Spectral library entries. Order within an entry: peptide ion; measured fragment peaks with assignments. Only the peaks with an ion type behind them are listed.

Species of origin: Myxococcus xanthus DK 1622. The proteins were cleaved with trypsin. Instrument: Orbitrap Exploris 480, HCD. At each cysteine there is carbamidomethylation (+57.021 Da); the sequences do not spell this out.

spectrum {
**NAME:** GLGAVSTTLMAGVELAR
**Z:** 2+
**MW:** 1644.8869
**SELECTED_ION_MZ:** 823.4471
Ion m/z	rel. int.	ion
271.177	25	a4
299.171	35	b4
315.167	2	int GAVS
359.242	5	y3
370.245	25	a5
380.230	2	b5-H2O
398.242	13	b5
457.276	3	a6
467.263	2	b6-H2O
485.268	4	b6
488.284	8	y4
568.311	2	b7-H2O
586.321	2	b7
587.354	4	y5
644.374	28	y6
669.355	4	b8-H2O
687.364	2	b8
715.410	32	y7
782.444	4	b9-H2O
800.450	2	b9
814.443	4	prec-H2O++
846.450	47	y8
913.489	2	b10-H2O
959.535	32	y9
1060.583	37	y10
1161.630	34	y11
1230.658	4	y12-H2O
1248.662	100	y12
1347.732	28	y13
1418.772	2	y14
1475.786	4	y15
}
Confidence: 0.99